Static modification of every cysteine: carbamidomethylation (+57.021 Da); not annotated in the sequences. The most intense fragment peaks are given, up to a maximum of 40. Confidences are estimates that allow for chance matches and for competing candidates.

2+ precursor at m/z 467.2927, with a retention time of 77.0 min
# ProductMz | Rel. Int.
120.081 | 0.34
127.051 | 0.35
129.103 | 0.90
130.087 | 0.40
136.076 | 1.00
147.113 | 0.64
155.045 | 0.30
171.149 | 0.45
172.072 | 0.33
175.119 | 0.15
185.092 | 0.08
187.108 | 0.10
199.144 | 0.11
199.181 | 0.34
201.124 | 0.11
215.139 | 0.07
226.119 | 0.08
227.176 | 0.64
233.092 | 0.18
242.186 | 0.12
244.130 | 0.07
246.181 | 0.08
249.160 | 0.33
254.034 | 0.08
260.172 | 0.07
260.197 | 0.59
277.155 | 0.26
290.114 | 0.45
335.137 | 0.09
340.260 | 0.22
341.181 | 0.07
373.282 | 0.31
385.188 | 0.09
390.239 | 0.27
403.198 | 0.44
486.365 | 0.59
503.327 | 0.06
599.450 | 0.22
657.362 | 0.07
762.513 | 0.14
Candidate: GNYILLLK 0.99
Modifications: none; Calculated monoisotopic mass: 932.5695 Da; Mass error: +1.4 ppm; Share of listed intensity explained: 70%; Cleavages seen: 6 of 7; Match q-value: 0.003; Order taken from the database: G1-N2
Annotated peaks:
136.08 → imm Y
129.10 → y(1)-H2O
227.18 → internal-IL
147.11 → y(1)
486.37 → y(4)
260.20 → y(2)
130.09 → y(1)-NH3
199.18 → internal-IL-CO
172.07 → b(2)
249.16 → internal-YI-CO
373.28 → y(3)
155.05 → b(2)-NH3
390.24 → internal-YIL
277.16 → internal-YI
599.45 → y(5)
340.26 → internal-ILL
762.51 → y(6)
242.19 → y(2)-H2O
335.14 → b(3)
657.36 → b(6)-NH3
503.33 → internal-YILL

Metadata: Sample details: organism: Clostridium kluyveri-dominated enrichment culture; material: cell pellet; medium: mineral medium. The proteins had been digested by trypsin. MS2 spectra: HCD, acquired on Q Exactive.